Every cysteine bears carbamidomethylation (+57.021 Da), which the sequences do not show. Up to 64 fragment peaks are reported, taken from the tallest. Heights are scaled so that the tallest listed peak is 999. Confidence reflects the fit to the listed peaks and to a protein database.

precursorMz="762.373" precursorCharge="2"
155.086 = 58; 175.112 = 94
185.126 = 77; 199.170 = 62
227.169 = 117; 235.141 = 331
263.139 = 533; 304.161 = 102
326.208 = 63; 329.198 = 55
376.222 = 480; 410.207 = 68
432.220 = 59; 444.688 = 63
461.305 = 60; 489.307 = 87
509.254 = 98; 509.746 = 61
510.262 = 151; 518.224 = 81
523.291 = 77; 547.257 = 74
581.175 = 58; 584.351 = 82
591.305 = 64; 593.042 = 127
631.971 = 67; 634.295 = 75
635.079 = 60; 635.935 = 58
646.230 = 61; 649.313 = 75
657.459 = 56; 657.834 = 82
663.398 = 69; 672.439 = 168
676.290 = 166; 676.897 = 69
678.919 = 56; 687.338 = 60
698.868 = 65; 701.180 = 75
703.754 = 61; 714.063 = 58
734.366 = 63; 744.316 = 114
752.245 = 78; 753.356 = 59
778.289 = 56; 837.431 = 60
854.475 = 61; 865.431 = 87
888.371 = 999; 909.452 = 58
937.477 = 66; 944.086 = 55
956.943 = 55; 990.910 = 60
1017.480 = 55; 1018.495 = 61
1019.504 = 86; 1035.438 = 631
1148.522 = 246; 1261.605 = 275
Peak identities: y2 304.161; y5 676.290; y7 888.371; y7(2+) 444.688; y8 1035.438; y8(2+) 518.224; y9 1148.522; y10 1261.605; b2 263.139; b3 376.222; b4 489.307; a2 235.141
ID: YVLLFPDEQDER
Confidence in the match: very strong, 99%
Modified residues: none
Molecular formula: C69H102N16O23
Intensity explained: 51%
Backbone bonds with an ion: 6 of 11
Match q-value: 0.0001
From protein: Bradyzoite-formation deficient protein 1 (BFD1, S8GIB3)
Taxon: Toxoplasma gondii

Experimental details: Origin (species): Toxoplasma gondii ME49. Sample details: extract: streptavidin enrichment of biotinylated proteins, in-gel tryptic digest. Digestion: trypsin.